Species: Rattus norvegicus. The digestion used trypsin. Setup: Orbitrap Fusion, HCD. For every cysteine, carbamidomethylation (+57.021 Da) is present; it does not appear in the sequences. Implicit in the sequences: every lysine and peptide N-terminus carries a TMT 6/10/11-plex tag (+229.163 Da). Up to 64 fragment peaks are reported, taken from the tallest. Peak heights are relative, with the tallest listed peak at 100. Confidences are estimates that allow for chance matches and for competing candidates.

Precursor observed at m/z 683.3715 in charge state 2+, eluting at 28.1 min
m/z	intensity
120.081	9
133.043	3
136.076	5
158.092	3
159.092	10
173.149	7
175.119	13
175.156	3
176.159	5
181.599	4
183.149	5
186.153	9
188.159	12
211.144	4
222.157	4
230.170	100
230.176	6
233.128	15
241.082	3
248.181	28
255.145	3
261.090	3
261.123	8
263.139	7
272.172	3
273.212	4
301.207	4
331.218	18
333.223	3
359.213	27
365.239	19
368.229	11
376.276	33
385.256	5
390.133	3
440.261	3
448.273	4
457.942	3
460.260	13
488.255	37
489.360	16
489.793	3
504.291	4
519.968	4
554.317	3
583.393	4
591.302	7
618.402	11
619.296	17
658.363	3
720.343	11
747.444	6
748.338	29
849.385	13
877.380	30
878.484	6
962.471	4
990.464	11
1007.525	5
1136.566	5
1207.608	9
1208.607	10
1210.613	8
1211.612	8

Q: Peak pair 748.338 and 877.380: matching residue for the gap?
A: For a gap of 129.042, the match is glutamate (E), with residue mass 129.043.

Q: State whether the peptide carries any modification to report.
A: Modifications to report: none.

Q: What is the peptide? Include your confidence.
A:
1) EEMEELK (very strong, 99%)

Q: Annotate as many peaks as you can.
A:
ion	m/z
whole tag	230.170
b2+	488.255
y1+	376.276
b5+	877.380
b4+	748.338
b1+	359.213
a1+	331.218
b3+	619.296
y2+	489.360
a2+	460.260
a5+	849.385
y3+	618.402
b6+	990.464
a4+	720.343
a3+	591.302
y4+	747.444
y5+	878.484
y6+	1007.525
a6+	962.471
internal EME	390.133

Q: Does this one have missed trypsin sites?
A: The peptide contains none.

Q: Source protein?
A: Oligophrenin-1 (Ophn1, P0CAX5), residues 244 to 250.

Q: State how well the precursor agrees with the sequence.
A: Theoretical m/z = 683.3704, thus error = +1.6 ppm.